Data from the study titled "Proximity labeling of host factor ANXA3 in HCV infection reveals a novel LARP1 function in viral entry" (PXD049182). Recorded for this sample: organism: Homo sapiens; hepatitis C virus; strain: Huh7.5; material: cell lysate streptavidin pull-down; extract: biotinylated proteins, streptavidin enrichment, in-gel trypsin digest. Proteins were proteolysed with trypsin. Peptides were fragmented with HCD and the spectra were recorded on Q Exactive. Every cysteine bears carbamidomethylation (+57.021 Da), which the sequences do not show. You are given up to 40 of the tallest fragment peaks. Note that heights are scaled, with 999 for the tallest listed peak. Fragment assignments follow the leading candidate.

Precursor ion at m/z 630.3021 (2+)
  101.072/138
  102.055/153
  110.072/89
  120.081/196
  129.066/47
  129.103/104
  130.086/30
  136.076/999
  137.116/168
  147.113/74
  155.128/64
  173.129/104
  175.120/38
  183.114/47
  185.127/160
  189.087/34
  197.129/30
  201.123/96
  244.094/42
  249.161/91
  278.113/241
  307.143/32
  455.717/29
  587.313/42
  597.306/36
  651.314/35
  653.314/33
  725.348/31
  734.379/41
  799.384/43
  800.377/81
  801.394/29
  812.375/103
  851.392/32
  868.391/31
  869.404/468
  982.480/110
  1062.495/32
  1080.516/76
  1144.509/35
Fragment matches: 185.127 y1+; 725.348 y5+; 812.375 y6+; 869.404 y7+; 982.480 y8+; 278.113 b3+; 851.392 y7-H2O+; 189.087 int(ST); 102.055 imm E; 120.081 imm F; 136.076 imm Y
Putative peptide: GGYIGSTYFER[Label:13C(6)15N(4)] (prob. 0.99)
Calculated monoisotopic mass: 1258.5858 Da | Mass error: +3.1 ppm | Share of listed intensity explained: 59% | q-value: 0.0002 | Source protein: NEDD8-conjugating enzyme Ubc12 (UBE2M, P61081) | Position in protein: 170-180 | Observed mass: 1258.590 Da | Residues the ladder does not order: G1-Y3, T7-E10